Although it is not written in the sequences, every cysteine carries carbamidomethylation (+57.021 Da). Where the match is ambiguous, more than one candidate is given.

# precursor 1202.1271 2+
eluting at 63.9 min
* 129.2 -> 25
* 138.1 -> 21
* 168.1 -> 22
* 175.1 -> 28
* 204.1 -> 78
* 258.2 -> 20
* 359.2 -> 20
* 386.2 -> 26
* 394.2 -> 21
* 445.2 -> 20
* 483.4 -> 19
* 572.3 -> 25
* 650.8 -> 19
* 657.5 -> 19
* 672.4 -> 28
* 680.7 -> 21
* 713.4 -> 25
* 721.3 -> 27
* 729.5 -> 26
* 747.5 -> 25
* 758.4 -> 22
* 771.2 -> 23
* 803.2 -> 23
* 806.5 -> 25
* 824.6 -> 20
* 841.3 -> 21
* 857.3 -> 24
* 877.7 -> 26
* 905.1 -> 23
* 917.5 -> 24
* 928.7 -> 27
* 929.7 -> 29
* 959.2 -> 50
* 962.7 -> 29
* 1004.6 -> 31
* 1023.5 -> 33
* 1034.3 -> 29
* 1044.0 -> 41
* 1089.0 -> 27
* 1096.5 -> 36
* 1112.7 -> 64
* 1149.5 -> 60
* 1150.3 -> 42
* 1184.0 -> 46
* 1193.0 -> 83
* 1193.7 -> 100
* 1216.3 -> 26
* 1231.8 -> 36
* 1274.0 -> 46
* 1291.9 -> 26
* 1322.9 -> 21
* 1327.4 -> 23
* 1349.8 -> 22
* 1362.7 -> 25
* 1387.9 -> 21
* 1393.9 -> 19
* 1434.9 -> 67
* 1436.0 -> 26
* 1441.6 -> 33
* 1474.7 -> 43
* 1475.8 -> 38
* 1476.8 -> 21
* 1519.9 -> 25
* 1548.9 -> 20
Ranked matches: {"VEEELKEALASLESQKEETIK": 0.90}
Modified residues: none
Elemental formula: C103H175N25O40
Bond coverage: 7 of 20
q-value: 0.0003
Neutral mass: 2402.240 Da
Residues the ladder does not order: V1-E4, L5-E7, S11-E13, S14-Q15, K16-K21
Fragment matches: y6 at 747.5 | y8 at 962.7 | y11 at 1291.9 | y12 at 1362.7 | y13 at 1475.8 | y17^2+ at 959.2 | b7 at 857.3 | b8 at 928.7 | b10 at 1112.7 | b13 at 1441.6 | y1-H2O at 129.2 | a5 at 572.3 | y6-H2O or y13-H2O^2+ at 729.5 | b9-H2O or y18^2+ at 1023.5 | p-H2O^2+ at 1193.0 | y13 isotope at 1476.8

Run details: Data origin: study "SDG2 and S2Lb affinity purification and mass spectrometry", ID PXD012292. The sample derives from Arabidopsis thaliana. Conditions of this sample: material: seedlings; time: 10 days old. Proteins were proteolysed with trypsin. The mass spectrometer used for acquisition was Orbitrap Fusion. Fragment tolerance: 0.5 m/z.